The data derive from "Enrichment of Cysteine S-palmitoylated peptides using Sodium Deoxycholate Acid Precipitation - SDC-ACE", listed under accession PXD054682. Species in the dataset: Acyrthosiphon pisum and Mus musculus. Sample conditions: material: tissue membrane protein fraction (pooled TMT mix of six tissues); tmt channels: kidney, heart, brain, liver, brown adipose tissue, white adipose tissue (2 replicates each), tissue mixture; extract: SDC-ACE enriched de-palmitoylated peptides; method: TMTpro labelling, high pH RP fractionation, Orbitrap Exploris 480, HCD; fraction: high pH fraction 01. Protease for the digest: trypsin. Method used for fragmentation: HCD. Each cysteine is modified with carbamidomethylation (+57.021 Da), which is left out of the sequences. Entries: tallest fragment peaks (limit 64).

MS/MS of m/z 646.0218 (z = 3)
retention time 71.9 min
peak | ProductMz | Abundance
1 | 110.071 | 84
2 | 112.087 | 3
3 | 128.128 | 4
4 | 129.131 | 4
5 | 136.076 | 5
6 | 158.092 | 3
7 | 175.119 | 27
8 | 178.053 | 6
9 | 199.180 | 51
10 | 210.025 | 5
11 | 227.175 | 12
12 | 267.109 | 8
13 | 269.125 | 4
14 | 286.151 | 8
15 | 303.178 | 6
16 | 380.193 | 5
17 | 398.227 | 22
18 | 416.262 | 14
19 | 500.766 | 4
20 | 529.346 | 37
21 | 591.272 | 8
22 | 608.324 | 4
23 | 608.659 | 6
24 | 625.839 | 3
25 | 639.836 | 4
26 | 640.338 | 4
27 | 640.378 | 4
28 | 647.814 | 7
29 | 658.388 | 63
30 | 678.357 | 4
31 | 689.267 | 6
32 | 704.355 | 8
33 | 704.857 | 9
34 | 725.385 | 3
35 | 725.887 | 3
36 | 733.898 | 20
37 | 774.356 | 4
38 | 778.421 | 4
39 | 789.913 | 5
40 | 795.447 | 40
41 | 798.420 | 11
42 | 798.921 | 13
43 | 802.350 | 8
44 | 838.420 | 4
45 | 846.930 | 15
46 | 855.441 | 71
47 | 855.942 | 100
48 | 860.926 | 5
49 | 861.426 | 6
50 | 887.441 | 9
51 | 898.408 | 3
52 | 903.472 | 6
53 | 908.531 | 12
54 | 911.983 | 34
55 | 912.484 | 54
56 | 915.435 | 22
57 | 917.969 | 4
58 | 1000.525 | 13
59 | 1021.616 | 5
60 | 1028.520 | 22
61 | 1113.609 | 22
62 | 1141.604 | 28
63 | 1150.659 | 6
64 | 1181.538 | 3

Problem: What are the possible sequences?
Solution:
1) LLNECRELLHEIIQR (confidence 0.99)

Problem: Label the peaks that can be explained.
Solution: 110.071 imm H; 112.087 imm R-NH3; 158.092 y1-NH3; 175.119 y1; 199.180 a2; 227.175 b2; 267.109 int HE; 286.151 y2-NH3; 303.178 y2; 380.193 int LHE; 398.227 y6^2; 416.262 y3; 529.346 y4; 608.324 y14^3; 608.659 y14^3 iso1; 639.836 b10^2; 640.338 precursor-NH3^3; 640.378 y5-H2O; 658.388 y5; 704.355 b11^2; 704.857 b11^2 iso1; 725.385 y11-NH3^2; 725.887 y11-NH3^2 iso1; 733.898 y11^2; 778.421 y6-NH3; 789.913 y12-NH3^2; 795.447 y6; 798.420 y12^2; 798.921 y12^2 iso1; 846.930 y13-NH3^2; 855.441 y13^2; 855.942 y13^2 iso1; 887.441 a7; 898.408 b7-NH3; 903.472 y14-NH3^2; 908.531 y7; 911.983 y14^2; 912.484 y14^2 iso1; 915.435 b7; 1000.525 a8; 1021.616 y8; 1028.520 b8; 1113.609 a9; 1141.604 b9; 1150.659 y9